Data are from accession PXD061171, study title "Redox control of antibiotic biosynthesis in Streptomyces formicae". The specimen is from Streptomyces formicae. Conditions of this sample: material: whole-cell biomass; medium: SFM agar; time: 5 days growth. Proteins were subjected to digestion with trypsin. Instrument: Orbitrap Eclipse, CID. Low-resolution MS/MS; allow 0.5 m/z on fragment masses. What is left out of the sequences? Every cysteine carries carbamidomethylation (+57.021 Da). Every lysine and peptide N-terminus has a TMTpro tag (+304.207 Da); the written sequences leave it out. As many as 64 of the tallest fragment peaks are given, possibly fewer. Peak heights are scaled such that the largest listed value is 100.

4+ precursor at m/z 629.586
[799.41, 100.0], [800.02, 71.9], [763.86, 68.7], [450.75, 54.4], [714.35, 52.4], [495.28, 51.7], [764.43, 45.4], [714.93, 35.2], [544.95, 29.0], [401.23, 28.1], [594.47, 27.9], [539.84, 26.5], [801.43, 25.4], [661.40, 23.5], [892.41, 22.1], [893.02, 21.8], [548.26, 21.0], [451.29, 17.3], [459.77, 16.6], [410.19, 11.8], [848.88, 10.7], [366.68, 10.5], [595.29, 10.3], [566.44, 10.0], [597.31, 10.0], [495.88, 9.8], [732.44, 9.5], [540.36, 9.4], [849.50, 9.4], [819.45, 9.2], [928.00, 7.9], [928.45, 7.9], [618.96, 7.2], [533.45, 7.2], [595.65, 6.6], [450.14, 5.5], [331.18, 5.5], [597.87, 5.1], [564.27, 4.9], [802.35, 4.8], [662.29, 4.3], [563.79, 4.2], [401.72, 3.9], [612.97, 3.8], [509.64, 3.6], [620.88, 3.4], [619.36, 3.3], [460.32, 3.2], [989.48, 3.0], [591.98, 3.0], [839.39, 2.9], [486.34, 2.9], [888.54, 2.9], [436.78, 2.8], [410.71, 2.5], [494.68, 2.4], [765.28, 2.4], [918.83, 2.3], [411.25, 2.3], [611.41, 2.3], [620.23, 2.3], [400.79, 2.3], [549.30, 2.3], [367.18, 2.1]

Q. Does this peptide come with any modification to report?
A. Nope.

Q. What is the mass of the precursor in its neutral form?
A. Neutral mass = 4 × (m/z − 1.00728) = 2514.315 Da.

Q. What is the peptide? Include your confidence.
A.
* DAGIASVAVYADPDRDALHVR 99%

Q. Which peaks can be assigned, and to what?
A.
| m/z | ion |
|---|---|
| 495.28 | b8++ |
| 539.84 | y9++ |
| 544.95 | b9++ |
| 548.26 | b3 |
| 549.30 | b3 M+1 |
| 566.44 | y15+++ |
| 597.31 | y10++ |
| 661.40 | b4 |
| 662.29 | b4 M+1 |
| 714.35 | y12++ |
| 732.44 | b5 |
| 763.86 | y13++ |
| 799.41 | y14++ |
| 801.43 | b6-H2O |
| 802.35 | b6-H2O M+1 |
| 819.45 | b6 |
| 848.88 | y15++ |
| 892.41 | y16++ |
| 928.00 | y17++ |
| 989.48 | b8 |